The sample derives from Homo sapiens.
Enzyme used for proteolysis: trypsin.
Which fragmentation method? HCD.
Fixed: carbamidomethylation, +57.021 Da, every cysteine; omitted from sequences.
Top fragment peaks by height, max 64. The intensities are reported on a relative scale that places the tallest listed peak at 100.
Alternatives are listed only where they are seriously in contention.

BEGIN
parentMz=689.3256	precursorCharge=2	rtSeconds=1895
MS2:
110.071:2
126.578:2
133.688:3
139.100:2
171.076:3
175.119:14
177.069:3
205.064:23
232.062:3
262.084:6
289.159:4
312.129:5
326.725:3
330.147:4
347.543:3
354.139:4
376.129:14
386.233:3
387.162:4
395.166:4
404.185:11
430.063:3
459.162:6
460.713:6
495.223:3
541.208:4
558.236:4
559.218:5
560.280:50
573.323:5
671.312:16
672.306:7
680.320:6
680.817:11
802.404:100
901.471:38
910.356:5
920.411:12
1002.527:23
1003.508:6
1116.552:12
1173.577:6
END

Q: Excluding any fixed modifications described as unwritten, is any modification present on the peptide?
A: Yes. What should be reported: oxidation on M1.

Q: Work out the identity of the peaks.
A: y1 (175.119); y3 (404.185); y5 (560.280); y7 (802.404); y8 (901.471); y9 (1002.527); y10 (1116.552); y11 (1173.577); b2 (205.064); b3 (262.084); b4 (376.129); y3-NH3 (387.162); b4-CH4SO (312.129); b5-H2O (459.162); b6-H2O (558.236); b6-NH3 (559.218); b7-H2O (671.312); b7-NH3 (672.306); a2 (177.069); precursor-H2O++ (680.320); precursor-NH3++ (680.817)

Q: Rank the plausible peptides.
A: M(+15.99)GGNTVIEGVNDR (very strong)

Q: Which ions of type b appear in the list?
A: b2, b3 and b4.